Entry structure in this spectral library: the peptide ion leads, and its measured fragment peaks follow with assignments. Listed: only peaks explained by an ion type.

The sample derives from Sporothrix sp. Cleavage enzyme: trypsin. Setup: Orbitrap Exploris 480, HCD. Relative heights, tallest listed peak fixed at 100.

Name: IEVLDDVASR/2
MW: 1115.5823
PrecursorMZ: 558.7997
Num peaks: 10
175.119 43 y_1+
215.139 74 a_2+
243.134 100 b_2+
342.205 14 b_3+
432.258 27 y_4+
547.284 26 y_5+
662.311 53 y_6+
775.393 63 y_7+
874.465 81 y_8+
1003.510 30 y_9+
How sure: secure